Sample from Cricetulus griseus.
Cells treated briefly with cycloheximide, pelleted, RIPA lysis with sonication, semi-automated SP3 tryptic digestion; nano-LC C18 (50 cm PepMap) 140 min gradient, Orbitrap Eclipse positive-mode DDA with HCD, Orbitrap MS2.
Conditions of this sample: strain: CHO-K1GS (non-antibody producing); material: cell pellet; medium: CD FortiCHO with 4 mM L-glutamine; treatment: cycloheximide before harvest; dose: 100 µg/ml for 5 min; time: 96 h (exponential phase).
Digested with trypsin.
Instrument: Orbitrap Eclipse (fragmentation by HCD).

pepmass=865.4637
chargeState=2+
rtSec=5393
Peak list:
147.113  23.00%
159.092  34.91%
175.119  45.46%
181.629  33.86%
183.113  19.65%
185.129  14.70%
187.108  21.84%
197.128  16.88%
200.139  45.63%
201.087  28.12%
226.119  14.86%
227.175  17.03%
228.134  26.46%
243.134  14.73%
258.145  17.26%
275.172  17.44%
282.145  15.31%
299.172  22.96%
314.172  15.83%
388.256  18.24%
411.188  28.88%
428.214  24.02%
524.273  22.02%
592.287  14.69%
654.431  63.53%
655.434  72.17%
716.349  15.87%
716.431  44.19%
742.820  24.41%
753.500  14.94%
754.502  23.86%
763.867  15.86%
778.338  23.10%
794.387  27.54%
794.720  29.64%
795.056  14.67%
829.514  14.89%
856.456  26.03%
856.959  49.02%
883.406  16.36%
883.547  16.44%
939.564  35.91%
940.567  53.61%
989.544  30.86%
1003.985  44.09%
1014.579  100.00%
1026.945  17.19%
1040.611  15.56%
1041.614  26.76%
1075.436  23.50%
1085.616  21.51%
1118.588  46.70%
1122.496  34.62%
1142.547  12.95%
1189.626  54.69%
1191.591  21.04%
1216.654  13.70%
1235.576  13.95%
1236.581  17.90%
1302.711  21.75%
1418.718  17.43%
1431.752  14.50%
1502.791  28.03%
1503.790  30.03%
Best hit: QVAELAEC(cam)IGSALIQK (confidence 99%)
Explained intensity: 38%
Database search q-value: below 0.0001
Precursor neutral mass: 1728.913 Da
Labelled peaks: 147.11 [y1]; 200.14 [a2]; 228.13 [b2]; 258.15 [y2-NH3]; 275.17 [y2]; 282.15 [b3-NH3]; 299.17 [b3]; 314.17 [int(AEL)]; 388.26 [y3]; 411.19 [b4-NH3]; 428.21 [b4]; 524.27 [b5-NH3]; 716.43 [y7]; 829.51 [y8]; 856.46 [parent-H2O++]; 856.96 [parent-H2O++ isotope]; 883.41 [b8-H2O]; 989.54 [y9]; 1118.59 [y10]; 1189.63 [y11]; 1302.71 [y12]; 1431.75 [y13]; 1502.79 [y14]; 1503.79 [y14 isotope]
Probably co-isolated: TFSHELSDFGLESTTGEVPVVAIR (3+), giving 175.12 [y1]; 654.43 [y6]; 753.50 [y7]; 939.56 [y9]; 1040.61 [y10]